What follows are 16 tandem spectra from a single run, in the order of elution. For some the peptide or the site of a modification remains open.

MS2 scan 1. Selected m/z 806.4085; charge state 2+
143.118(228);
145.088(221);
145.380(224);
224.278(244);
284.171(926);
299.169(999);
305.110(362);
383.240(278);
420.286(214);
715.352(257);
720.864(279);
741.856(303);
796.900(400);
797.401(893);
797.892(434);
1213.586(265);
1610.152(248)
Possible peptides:
* AVQVNKEESQDVHK with an M+1 precursor (probable, 85%)
Identified fragments: [(284.17, "y2"), (383.24, "y3"), (1213.59, "y10"), (720.86, "y12^2"), (299.17, "b3"), (143.12, "a2"), (796.90, "precursor-H2O^2"), (797.40, "precursor-NH3^2")]

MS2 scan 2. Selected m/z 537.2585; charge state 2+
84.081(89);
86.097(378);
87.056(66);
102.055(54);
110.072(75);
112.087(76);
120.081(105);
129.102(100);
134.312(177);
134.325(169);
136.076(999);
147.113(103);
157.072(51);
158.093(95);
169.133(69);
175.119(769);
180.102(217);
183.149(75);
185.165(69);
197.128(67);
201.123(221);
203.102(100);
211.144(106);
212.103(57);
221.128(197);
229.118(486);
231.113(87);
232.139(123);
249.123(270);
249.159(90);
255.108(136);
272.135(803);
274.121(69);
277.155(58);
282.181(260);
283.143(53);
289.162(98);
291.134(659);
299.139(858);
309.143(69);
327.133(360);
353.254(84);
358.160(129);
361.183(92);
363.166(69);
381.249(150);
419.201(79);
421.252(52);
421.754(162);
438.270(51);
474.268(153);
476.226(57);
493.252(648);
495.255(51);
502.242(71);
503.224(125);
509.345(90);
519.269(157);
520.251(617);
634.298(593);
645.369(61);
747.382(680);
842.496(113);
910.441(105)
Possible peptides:
* YYIC[Carbamidomethyl]IEGR (secure, 99%)
Identified fragments: [(175.12, "y1"), (232.14, "y2"), (361.18, "y3"), (474.27, "y4"), (634.30, "y5"), (747.38, "y6"), (910.44, "y7"), (327.13, "b2"), (158.09, "y1-NH3"), (309.14, "y5-NH3^2"), (299.14, "a2"), (86.10, "imm L/I"), (102.06, "imm E"), (112.09, "imm R-NH3"), (136.08, "imm Y")]

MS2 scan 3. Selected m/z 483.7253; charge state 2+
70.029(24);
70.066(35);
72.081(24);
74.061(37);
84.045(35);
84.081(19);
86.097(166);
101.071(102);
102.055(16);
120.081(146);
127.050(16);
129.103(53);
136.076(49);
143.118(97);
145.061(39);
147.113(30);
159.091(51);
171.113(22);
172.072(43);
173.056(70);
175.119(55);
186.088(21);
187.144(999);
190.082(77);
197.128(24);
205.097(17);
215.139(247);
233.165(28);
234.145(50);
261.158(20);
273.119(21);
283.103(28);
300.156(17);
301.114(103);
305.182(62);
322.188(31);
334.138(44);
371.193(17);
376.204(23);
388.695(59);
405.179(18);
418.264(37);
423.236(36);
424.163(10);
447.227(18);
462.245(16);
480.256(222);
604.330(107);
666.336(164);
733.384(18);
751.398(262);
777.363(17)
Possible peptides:
* N[Deamidated]GQWGTFR (probable, 95%)
Identified fragments: [(175.12, "y1"), (322.19, "y2"), (423.24, "y3"), (480.26, "y4"), (666.34, "y5"), (173.06, "b2"), (301.11, "b3"), (462.25, "y4-H2O"), (777.36, "y6-NH3"), (388.70, "y6-H2O^2"), (283.10, "b3-H2O"), (145.06, "a2"), (273.12, "a3"), (74.06, "imm T"), (84.05, "imm Q-NH3"), (101.07, "imm Q"), (120.08, "imm F"), (159.09, "imm W")]

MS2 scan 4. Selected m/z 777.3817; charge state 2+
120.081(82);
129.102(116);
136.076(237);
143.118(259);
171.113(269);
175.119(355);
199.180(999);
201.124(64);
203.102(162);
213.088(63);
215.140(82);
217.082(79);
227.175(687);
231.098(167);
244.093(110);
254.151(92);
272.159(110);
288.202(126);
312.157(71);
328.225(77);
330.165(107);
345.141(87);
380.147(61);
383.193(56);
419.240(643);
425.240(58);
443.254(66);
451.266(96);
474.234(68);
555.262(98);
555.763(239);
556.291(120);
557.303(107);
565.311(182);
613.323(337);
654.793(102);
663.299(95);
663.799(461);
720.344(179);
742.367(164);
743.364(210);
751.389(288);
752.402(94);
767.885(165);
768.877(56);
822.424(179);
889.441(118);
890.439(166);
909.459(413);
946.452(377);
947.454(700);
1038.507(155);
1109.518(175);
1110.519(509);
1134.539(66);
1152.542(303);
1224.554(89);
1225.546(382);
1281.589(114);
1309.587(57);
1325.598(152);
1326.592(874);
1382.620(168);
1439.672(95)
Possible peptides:
* AVTENESAWNYLR with an M+1 precursor (probable, 90%)
Identified fragments: [(175.12, "y1"), (288.20, "y2"), (451.27, "y3"), (565.31, "y4"), (751.39, "y5"), (822.42, "y6"), (909.46, "y7"), (1038.51, "y8"), (1152.54, "y9"), (1281.59, "y10"), (1382.62, "y11"), (171.11, "b2"), (272.16, "b3"), (1134.54, "y9-H2O"), (254.15, "b3-H2O"), (383.19, "b4-H2O"), (143.12, "a2"), (312.16, "int. VTE-H2O"), (330.17, "int. VTE"), (345.14, "int. TEN"), (136.08, "imm Y")]

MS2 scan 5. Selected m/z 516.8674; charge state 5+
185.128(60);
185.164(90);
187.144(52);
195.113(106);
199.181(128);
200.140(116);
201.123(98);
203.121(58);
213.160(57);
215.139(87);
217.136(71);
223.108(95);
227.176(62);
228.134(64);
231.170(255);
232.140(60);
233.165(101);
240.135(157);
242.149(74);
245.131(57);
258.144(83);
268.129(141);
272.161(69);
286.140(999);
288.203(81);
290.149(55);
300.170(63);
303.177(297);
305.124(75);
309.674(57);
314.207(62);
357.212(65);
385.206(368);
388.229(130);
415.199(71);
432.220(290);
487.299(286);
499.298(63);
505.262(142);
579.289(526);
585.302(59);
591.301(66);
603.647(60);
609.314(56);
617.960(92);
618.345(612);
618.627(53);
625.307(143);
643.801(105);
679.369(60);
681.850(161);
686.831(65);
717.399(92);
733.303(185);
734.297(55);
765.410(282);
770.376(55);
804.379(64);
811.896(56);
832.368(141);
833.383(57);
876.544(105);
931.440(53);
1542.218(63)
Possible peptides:
* IQHENLHADLKETIQMVFEAGR with an M+1 precursor (uncertain, 60%)
Identified fragments: [(232.14, "y2"), (303.18, "y3"), (432.22, "y4"), (579.29, "y5"), (290.15, "y5^2"), (242.15, "b2")]

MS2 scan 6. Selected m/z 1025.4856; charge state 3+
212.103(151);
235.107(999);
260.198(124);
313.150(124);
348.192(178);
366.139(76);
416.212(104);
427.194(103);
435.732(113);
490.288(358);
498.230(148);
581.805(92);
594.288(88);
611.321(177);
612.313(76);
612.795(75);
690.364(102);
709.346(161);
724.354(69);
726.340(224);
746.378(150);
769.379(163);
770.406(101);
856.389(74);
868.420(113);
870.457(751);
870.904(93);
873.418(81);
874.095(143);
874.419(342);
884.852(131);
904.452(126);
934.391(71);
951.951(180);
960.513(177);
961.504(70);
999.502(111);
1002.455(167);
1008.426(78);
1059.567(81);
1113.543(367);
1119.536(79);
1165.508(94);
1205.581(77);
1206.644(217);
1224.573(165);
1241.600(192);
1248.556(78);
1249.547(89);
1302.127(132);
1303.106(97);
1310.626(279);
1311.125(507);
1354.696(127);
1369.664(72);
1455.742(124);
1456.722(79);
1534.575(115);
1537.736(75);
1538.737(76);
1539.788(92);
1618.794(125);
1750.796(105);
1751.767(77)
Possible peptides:
* DMDHDGTHFDSLYPHVFVTLGASGDLAR with an M+1 precursor (uncertain, 60%)
Identified fragments: [(746.38, "y8"), (960.51, "y10"), (1059.57, "y11"), (1206.64, "y12"), (770.41, "y15^2"), (1534.58, "b13"), (884.85, "b15^2"), (934.39, "b16^2")]

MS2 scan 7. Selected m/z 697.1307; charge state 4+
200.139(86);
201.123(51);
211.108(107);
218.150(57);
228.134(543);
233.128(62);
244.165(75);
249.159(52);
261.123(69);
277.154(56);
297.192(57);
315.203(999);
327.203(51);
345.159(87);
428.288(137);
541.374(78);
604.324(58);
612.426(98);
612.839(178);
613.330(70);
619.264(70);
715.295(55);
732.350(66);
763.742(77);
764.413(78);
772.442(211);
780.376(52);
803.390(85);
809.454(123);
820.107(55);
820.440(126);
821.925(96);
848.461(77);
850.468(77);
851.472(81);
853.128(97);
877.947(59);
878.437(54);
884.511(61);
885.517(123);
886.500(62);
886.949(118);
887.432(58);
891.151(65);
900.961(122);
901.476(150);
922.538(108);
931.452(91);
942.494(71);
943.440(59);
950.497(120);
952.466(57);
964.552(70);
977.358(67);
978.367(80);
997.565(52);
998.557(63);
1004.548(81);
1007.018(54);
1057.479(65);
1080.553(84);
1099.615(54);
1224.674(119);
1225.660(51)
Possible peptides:
* LNVGIKFELQDDQGKDVIC[Carbamidomethyl]ALIPAK with an M+1 precursor (secure, 99%)
Identified fragments: [(218.15, "y2"), (315.20, "y3"), (428.29, "y4"), (541.37, "y5"), (772.44, "y7"), (885.52, "y8"), (1099.62, "y10"), (764.41, "y14^2"), (821.93, "y15^2"), (942.49, "y17^2"), (1080.55, "y19^2"), (820.11, "y22^3"), (853.13, "y23^3"), (891.15, "y24^3"), (228.13, "b2"), (327.20, "b3"), (900.96, "b16^2"), (950.50, "b17^2"), (201.12, "y2-NH3"), (297.19, "y3-H2O"), (211.11, "b2-NH3"), (997.57, "b9-NH3"), (200.14, "a2"), (345.16, "int. IC[Carbamidomethyl]A"), (820.44, "y22^3+i")]

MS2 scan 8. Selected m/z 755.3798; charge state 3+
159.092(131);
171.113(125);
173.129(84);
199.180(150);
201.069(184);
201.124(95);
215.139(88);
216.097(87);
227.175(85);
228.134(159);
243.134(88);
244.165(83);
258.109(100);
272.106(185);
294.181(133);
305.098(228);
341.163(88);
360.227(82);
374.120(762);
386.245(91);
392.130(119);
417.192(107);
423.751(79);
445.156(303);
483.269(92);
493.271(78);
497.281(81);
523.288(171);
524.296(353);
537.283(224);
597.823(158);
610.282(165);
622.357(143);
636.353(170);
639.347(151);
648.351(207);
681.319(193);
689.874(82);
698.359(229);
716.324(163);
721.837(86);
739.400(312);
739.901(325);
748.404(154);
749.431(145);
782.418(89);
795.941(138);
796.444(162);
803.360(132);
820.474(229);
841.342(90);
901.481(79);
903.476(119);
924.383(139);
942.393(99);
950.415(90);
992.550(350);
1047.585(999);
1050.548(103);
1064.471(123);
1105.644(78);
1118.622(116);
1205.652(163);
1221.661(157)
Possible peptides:
* HETELAC[Carbamidomethyl]TVSSNLAIVGWFK with an M+2 precursor (secure, 99%)
Identified fragments: [(294.18, "y2"), (537.28, "y4"), (636.35, "y5"), (749.43, "y6"), (820.47, "y7"), (1047.59, "y9"), (524.30, "y9^2"), (1221.66, "y11"), (610.28, "b5"), (681.32, "b6"), (341.16, "b6^2"), (841.34, "b7"), (942.39, "b8"), (721.84, "b13^2"), (782.42, "y14-H2O^2"), (924.38, "b8-H2O"), (159.09, "imm W")]

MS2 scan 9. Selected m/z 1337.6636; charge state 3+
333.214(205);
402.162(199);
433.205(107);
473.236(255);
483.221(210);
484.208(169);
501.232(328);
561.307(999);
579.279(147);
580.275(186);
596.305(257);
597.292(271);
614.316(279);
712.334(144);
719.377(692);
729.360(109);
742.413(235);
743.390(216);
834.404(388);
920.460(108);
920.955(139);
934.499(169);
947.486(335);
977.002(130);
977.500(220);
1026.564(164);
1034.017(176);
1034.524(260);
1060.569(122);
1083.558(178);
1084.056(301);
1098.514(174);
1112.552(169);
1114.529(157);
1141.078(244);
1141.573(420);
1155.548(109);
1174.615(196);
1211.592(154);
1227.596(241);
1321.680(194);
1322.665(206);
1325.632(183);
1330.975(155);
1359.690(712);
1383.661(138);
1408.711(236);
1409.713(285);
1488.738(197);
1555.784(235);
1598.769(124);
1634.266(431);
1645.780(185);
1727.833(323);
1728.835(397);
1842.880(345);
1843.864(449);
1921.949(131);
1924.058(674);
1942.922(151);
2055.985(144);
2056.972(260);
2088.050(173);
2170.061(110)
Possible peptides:
* TENGVLKPGTDKENDQLLN[Deamidated]VDGDFSFNLLDGTPMSVK with an M+2 precursor (uncertain, 50%)
* TENGVLKPGTDKENDQLLNVDGDFSFNLLDGTPMSVK with an M+3 precursor (uncertain, 40%)
A deamidated peptide is hard to tell from a heavier isotope of the unmodified one.
Identified fragments for the leading candidate: [(333.21, "y3"), (561.31, "y5"), (719.38, "y7"), (834.40, "y8"), (947.49, "y9"), (1060.57, "y10"), (1174.62, "y11"), (1321.68, "y12"), (1408.71, "y13"), (1555.78, "y14"), (1727.83, "y16"), (1842.88, "y17"), (2056.97, "y19"), (2170.06, "y20"), (1634.27, "y30^2"), (402.16, "b4"), (501.23, "b5"), (614.32, "b6"), (742.41, "b7"), (1112.55, "b11"), (1598.77, "b15"), (920.46, "b17^2"), (977.00, "b18^2"), (1034.52, "b19^2"), (1084.06, "b20^2"), (1141.57, "b21^2"), (1227.60, "b23^2"), (1645.78, "b30^2"), (483.22, "b5-H2O"), (484.21, "b5-NH3"), (596.31, "b6-H2O"), (597.29, "b6-NH3"), (473.24, "a5"), (1330.98, "precursor-H2O^3"), (920.96, "b17^2+i"), (977.50, "b18^2+i"), (1409.71, "y13+i"), (1728.84, "y16+i")]

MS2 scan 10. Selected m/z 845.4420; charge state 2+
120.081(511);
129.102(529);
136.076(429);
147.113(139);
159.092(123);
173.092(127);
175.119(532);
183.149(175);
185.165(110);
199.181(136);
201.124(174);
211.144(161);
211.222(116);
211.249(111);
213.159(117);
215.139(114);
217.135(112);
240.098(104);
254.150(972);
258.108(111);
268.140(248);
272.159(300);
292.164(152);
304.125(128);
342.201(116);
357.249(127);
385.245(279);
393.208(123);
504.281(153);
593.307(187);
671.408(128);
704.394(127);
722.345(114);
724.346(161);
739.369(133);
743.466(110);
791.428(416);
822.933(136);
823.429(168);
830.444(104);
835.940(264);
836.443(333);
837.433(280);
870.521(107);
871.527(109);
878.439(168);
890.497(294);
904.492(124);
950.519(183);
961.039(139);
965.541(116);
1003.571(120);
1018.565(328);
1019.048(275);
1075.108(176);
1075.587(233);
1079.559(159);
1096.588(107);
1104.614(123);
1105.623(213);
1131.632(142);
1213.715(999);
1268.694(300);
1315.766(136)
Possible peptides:
* YTGVYSFGAPILMIR with an M+2 precursor (outside chance, 30%)
Identified fragments: [(175.12, "y1"), (870.52, "y8"), (1104.61, "y10"), (304.13, "b3-H2O"), (835.94, "precursor-NH3^2"), (120.08, "imm F"), (136.08, "imm Y"), (836.44, "precursor-NH3^2+i"), (871.53, "y8+i"), (1105.62, "y10+i")]

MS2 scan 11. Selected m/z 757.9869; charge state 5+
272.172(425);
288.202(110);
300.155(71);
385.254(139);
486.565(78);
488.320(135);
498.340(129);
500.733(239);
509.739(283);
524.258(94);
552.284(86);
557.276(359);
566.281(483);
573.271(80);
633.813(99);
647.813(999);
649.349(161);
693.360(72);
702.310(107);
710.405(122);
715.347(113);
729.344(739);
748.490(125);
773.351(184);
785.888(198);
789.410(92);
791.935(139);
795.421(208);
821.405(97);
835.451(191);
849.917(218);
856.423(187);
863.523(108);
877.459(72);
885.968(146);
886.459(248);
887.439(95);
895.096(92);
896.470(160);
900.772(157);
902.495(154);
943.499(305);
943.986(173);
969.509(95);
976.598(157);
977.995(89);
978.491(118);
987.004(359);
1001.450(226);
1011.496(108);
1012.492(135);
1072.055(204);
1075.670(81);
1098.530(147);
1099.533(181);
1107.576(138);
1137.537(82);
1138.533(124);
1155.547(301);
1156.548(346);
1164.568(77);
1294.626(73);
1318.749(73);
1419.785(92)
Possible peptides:
* HQSAHLDAGTIYYLAGLSDTSYTNEVLDHILIPR with an M+2 precursor (secure, 99%)
Identified fragments: [(272.17, "y2"), (385.25, "y3"), (498.34, "y4"), (748.49, "y6"), (976.60, "y8"), (1075.67, "y9"), (1318.75, "y11"), (1419.79, "y12"), (710.41, "y12^2"), (791.94, "y13^2"), (835.45, "y14^2"), (885.97, "y15^2"), (987.00, "y17^2"), (1072.06, "y19^2"), (1107.58, "y20^2"), (509.74, "b10^2"), (566.28, "b11^2"), (1294.63, "b12"), (647.81, "b12^2"), (729.34, "b13^2"), (486.57, "b13^3"), (785.89, "b14^2"), (524.26, "b14^3"), (821.41, "b15^2"), (849.92, "b16^2"), (877.46, "y15-NH3^2"), (978.00, "y17-H2O^2"), (978.49, "y17-NH3^2"), (1001.45, "b10-NH3"), (500.73, "b10-H2O^2"), (557.28, "b11-H2O^2"), (300.16, "int. LDA")]

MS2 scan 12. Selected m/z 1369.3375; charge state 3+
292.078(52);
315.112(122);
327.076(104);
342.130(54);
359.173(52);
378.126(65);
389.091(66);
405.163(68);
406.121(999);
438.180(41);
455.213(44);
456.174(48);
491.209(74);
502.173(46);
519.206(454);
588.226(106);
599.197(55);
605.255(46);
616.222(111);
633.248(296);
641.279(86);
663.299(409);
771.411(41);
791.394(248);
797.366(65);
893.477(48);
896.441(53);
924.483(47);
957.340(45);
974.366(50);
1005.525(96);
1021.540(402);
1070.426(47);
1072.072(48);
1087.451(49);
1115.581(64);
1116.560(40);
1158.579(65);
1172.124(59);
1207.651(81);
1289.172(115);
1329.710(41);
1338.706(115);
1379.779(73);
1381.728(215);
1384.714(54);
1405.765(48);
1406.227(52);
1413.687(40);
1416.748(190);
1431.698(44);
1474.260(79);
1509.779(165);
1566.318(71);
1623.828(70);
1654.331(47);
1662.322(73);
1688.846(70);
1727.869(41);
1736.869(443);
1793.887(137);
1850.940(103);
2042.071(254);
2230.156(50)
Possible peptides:
* NC[Carbamidomethyl]MLNPEDIADGVVYALSTPPHVQVHEITIKPVGEDF with an M+1 precursor (secure, 99%)
Identified fragments: [(663.30, "y6"), (791.39, "y7"), (1005.53, "y9"), (1384.71, "y12"), (924.48, "y16^2"), (2042.07, "y18"), (1021.54, "y18^2"), (1072.07, "y19^2"), (2230.16, "y20"), (1115.58, "y20^2"), (1172.12, "y21^2"), (1207.65, "y22^2"), (1289.17, "y23^2"), (1338.71, "y24^2"), (1416.75, "y26^2"), (1474.26, "y27^2"), (1509.78, "y28^2"), (1566.32, "y29^2"), (1623.83, "y30^2"), (1736.87, "y32^2"), (1793.89, "y33^2"), (406.12, "b3"), (519.21, "b4"), (633.25, "b5"), (974.37, "b8"), (1087.45, "b9"), (1329.71, "y24-H2O^2"), (1727.87, "y32-H2O^2"), (389.09, "b3-NH3"), (502.17, "b4-NH3"), (616.22, "b5-NH3"), (957.34, "b8-NH3"), (1070.43, "b9-NH3"), (378.13, "a3"), (491.21, "a4"), (605.26, "a5"), (292.08, "int. C[Carbamidomethyl]M"), (342.13, "int. PED"), (359.17, "int. MLN"), (405.16, "int. C[Carbamidomethyl]ML"), (455.21, "int. PEDI"), (456.17, "int. NPED"), (641.28, "int. PEDIAD")]

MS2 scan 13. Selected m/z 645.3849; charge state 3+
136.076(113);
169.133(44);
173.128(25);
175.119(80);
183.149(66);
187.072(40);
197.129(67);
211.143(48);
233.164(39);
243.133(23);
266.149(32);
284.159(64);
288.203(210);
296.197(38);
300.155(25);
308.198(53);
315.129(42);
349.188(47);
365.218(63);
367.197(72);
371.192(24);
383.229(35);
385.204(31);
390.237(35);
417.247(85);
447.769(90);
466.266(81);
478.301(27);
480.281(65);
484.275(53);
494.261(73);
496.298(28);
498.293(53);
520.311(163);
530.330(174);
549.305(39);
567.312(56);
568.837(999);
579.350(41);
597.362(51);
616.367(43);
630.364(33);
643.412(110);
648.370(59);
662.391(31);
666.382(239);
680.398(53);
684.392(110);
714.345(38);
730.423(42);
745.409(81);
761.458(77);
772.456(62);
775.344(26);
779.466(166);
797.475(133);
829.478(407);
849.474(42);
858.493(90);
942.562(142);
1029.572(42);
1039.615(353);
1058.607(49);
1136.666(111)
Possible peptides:
* VPVSTISIPPLGEILELR with an M+1 precursor (secure, 99%)
Identified fragments: [(175.12, "y1"), (288.20, "y2"), (417.25, "y3"), (530.33, "y4"), (643.41, "y5"), (772.46, "y6"), (829.48, "y7"), (942.56, "y8"), (1039.62, "y9"), (520.31, "y9^2"), (1136.67, "y10"), (568.84, "y10^2"), (197.13, "b2"), (296.20, "b3"), (383.23, "b4"), (484.28, "b5"), (597.36, "b6"), (684.39, "b7"), (797.48, "b8"), (365.22, "b4-H2O"), (466.27, "b5-H2O"), (579.35, "b6-H2O"), (666.38, "b7-H2O"), (779.47, "b8-H2O"), (169.13, "a2"), (183.15, "int. IP-CO"), (187.07, "int. GE"), (211.14, "int. IP"), (243.13, "int. EI"), (266.15, "int. PVS-H2O"), (284.16, "int. PVS"), (300.16, "int. LGE"), (308.20, "int. IPP"), (494.26, "int. PPLGE"), (498.29, "int. PVSTI")]

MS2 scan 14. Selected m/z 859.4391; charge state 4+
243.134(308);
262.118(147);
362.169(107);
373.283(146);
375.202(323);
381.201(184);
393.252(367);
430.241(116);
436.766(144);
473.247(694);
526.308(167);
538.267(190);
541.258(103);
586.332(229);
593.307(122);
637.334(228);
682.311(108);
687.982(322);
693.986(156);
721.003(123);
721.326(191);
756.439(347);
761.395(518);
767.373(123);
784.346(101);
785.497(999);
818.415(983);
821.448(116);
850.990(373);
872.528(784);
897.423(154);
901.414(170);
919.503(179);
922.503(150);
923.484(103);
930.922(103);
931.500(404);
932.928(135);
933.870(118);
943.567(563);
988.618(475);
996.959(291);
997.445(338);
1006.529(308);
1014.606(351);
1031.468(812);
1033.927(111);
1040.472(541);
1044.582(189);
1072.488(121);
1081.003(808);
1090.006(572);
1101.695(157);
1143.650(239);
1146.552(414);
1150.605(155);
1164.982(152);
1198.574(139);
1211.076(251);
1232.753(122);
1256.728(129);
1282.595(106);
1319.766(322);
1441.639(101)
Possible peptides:
* NSN[Deamidated]SLIHWTLDSAEHSAQSVLEAASPAMILLK (uncertain, 60%)
* N[Deamidated]SNSLIHWTLDSAEHSAQSVLEAASPAMILLK (outside chance, 25%)
Positional isomers that this scan does not fully resolve.
Identified fragments for the leading candidate: [(373.28, "y3"), (785.50, "y7"), (393.25, "y7^2"), (872.53, "y8"), (436.77, "y8^2"), (943.57, "y9"), (1014.61, "y10"), (1143.65, "y11"), (1256.73, "y12"), (767.37, "b7"), (1282.60, "b11"), (897.42, "b16^2"), (932.93, "b17^2"), (996.96, "b18^2"), (1040.47, "b19^2"), (693.99, "b19^3"), (1090.01, "b20^2"), (1146.55, "b21^2"), (1211.08, "b22^2"), (1031.47, "b19-H2O^2"), (1081.00, "b20-H2O^2"), (243.13, "int. LE"), (526.31, "int. PAMIL")]

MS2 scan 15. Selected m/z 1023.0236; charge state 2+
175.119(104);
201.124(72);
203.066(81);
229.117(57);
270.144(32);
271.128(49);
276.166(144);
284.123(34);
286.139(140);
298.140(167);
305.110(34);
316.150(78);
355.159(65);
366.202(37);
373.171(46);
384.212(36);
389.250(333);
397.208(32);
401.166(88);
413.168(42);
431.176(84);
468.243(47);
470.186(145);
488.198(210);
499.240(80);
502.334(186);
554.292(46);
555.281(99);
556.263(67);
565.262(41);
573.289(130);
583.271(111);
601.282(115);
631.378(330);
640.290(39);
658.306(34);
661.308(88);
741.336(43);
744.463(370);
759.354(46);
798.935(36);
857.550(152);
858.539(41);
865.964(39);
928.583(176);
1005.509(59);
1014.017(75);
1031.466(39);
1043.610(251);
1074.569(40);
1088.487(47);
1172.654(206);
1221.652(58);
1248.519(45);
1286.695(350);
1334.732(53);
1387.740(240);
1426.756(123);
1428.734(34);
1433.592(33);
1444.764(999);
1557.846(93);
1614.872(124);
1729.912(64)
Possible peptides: none found

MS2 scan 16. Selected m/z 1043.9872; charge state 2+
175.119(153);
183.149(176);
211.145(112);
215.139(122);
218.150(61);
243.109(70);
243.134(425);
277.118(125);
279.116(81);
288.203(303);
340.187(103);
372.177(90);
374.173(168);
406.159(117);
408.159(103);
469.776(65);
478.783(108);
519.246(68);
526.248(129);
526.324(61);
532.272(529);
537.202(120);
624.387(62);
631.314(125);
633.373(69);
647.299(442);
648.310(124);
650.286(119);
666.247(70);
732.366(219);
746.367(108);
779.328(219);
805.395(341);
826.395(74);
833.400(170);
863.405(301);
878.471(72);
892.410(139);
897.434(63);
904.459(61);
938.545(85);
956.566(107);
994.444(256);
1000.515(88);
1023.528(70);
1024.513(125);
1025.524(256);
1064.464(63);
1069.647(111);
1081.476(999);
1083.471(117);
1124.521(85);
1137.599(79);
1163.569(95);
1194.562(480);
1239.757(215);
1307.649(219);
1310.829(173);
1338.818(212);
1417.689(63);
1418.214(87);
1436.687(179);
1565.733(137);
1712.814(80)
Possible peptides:
* IEMFEELISMMTNNDLR with an M+1 precursor (secure, 99%)
Identified fragments: [(175.12, "y1"), (288.20, "y2"), (631.31, "y5"), (732.37, "y6"), (863.41, "y7"), (994.44, "y8"), (1081.48, "y9"), (1194.56, "y10"), (1307.65, "y11"), (1436.69, "y12"), (1565.73, "y13"), (1712.81, "y14"), (243.13, "b2"), (374.17, "b3"), (650.29, "b5"), (779.33, "b6"), (892.41, "b7"), (215.14, "a2"), (277.12, "int. FE"), (279.12, "int. MF"), (372.18, "int. EEL"), (406.16, "int. FEE"), (408.16, "int. EMF"), (519.25, "int. FEEL"), (537.20, "int. EMFE")]

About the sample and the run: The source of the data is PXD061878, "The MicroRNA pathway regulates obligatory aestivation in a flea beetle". This one is from Psylliodes chrysocephalus. Recorded for this sample: material: whole body, adult females (pool of 4). Digestion enzyme: trypsin. Fragmentation was carried out by HCD, with Q Exactive as the instrument.